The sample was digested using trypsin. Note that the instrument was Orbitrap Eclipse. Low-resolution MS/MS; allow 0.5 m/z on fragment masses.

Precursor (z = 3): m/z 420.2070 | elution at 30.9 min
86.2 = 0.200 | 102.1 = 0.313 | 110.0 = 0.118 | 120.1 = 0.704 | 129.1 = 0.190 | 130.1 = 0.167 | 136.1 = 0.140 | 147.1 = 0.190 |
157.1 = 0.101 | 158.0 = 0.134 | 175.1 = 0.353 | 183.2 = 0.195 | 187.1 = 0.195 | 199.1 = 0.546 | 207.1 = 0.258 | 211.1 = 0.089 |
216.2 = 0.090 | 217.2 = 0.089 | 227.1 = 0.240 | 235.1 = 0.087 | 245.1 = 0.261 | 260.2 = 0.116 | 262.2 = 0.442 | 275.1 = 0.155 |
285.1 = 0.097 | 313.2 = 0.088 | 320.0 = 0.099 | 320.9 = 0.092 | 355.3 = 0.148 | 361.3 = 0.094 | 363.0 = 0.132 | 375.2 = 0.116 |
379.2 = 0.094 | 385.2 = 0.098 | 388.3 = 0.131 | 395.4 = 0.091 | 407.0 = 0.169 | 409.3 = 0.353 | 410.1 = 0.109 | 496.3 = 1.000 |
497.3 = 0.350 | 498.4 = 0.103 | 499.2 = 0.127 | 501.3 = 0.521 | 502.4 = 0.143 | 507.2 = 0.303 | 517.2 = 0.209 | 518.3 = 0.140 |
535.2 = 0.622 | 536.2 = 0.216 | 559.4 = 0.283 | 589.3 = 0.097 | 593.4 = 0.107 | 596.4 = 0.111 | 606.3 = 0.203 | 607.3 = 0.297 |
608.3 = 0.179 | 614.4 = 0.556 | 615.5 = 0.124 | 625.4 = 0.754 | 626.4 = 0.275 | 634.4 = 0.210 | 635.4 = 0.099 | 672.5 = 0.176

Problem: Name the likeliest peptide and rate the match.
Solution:
#1 KSDGFVESFSR, near certain

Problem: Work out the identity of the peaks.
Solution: immonium F = 120.1, y1 = 175.1, b2-NH3 = 199.1, b2 = 216.2, y2-NH3 = 245.1, y2 = 262.2, y5++ or b3-H2O = 313.2, y6++ = 363.0, y3 = 409.3, y3 isotope = 410.1, y4 = 496.3, y4 isotope = 497.3, b9++ = 499.2, b5 = 535.2, b5 isotope = 536.2, y5 = 625.4, y5 isotope = 626.4, b6 = 634.4, b6 isotope = 635.4

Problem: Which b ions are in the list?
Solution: b2, b5, b6 and b9.